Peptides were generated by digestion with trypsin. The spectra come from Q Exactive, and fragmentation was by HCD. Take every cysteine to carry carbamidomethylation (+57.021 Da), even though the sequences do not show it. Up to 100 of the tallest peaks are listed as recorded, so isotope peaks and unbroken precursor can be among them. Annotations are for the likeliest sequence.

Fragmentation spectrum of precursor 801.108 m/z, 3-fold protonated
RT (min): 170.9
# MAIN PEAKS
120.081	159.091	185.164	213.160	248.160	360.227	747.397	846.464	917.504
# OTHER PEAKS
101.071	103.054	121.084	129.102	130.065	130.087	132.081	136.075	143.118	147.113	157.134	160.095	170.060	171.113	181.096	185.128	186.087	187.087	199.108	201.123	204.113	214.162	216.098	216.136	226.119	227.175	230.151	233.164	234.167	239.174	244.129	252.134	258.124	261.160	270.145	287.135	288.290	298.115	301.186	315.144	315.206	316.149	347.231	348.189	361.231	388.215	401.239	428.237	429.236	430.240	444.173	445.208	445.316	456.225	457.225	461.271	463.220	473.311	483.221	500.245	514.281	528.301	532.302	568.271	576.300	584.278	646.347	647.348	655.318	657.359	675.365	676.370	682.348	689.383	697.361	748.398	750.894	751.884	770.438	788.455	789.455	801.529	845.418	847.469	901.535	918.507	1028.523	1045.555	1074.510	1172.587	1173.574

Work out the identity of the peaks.
101.071 is Q immonium; 120.081 is F immonium; 121.084 is F immonium+i; 129.102 is y(1)-H2O; 130.087 is y(1)-NH3; 143.118 is AV-CO internal; 147.113 is y(1); 159.091 is W immonium; 160.095 is W immonium+i; 171.113 is AV internal; 181.096 is PT-H2O internal; 185.164 is a(2); 186.087 is NA internal; 199.108 is PT internal; 201.123 is LS internal; 213.160 is b(2); 214.162 is b(2)+i; 216.098 is TN internal; 227.175 is IL internal; 230.151 is y(2)-H2O; 233.164 is LF-CO internal; 234.167 is LF-CO internal+i; 248.160 is y(2); 252.134 is PTA-H2O internal; 258.124 is AW internal; 261.160 is LF internal; 270.145 is PTA internal; 287.135 is TNA internal; 315.144 is WQ internal; 316.149 is LSD internal; 347.231 is y(3); 348.189 is FLS internal; 360.227 is b(3); 361.231 is b(3)+i; 429.236 is LSDI internal; 430.240 is LSDI internal+i; 445.316 is a(4); 456.225 is PTAW internal; 457.225 is PTAW internal+i; 461.271 is y(4); 463.220 is FLSD internal; 473.311 is b(4); 514.281 is y(10)-H2O^2; 532.302 is y(5); 584.278 is PTAWQ internal; 646.347 is y(6); 647.348 is y(6)+i; 655.318 is PTAWQA internal; 657.359 is b(6)-H2O; 675.365 is b(6); 676.370 is b(6)+i; 747.397 is y(7); 748.398 is y(7)+i; 750.894 is y(14)^2; 770.438 is b(7)-H2O; 788.455 is b(7); 789.455 is b(7)+i; 846.464 is y(8); 847.469 is y(8)+i; 901.535 is b(8); 917.504 is y(9); 918.507 is y(9)+i; 1028.523 is y(10)-NH3; 1045.555 is y(10)

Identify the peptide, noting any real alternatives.
VLFLSDILPTAWQAVTNANVTK (confidence 99%)